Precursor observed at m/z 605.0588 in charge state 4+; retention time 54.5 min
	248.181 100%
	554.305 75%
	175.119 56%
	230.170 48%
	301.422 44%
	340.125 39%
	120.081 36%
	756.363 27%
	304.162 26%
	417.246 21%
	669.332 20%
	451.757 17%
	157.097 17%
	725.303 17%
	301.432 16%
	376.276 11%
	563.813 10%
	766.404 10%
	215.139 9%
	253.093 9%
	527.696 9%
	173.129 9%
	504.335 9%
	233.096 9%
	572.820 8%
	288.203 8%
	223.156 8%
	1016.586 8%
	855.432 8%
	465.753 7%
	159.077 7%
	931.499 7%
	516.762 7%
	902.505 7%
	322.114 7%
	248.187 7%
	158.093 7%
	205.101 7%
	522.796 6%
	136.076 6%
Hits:
* [+229.1629]-REGPNFITMEGTVSDHIER, 0.99
Elemental formula: C100[13C]4H166N29[15N]O34S
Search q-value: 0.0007
Protein's organism: Mus musculus
Precursor neutral mass: 2416.206 Da
Order not fixed by the main ion series: R1-F6, I7-T8, M9-T12
Assignments:
	248.181 100% "n/a"
	554.305 75% "y4"
	175.119 56% "y1"
	230.170 48% "cleaved tag"
	301.422 44% "n/a"
	340.125 39% "int. SDH"
	120.081 36% "immonium F"
	756.363 27% "y6"
	304.162 26% "y2"
	417.246 21% "y3"
	669.332 20% "y5"
	451.757 17% "n/a"
	157.097 17% "n/a"
	725.303 17% "n/a"
	301.432 16% "n/a"
	376.276 11% "n/a"
	563.813 10% "b8-18(2+)"
	766.404 10% "b5-17"
	215.139 9% "int. IT"
	253.093 9% "int. DH"
	527.696 9% "n/a"
	173.129 9% "n/a"
	504.335 9% "n/a"
	233.096 9% "int. TM"
	572.820 8% "b8(2+)"
	288.203 8% "n/a"
	223.156 8% "n/a"
	1016.586 8% "n/a"
	855.432 8% "y7"
	465.753 7% "b6(2+)"
	159.077 7% "int. GT"
	931.499 7% "n/a"
	516.762 7% "n/a"
	902.505 7% "n/a"
	322.114 7% "int. SDH-18"
	248.187 7% "n/a"
	158.093 7% "y1-17"
	205.101 7% "int. TM-28"
	522.796 6% "n/a"
	136.076 6% "n/a"

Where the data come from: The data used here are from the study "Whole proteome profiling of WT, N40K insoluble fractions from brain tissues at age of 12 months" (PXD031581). Taxonomy: Mus musculus. The sample: run type: fraction series; material: hippocampus; time: 12 months of age; extract: RIPA-insoluble fraction (8 M urea, 2% SDS); tmt mix: wild type and N40K transgenic; fraction: 34. Protease for the digest: trypsin. Spectra were recorded on Q Exactive HF using HCD fragmentation.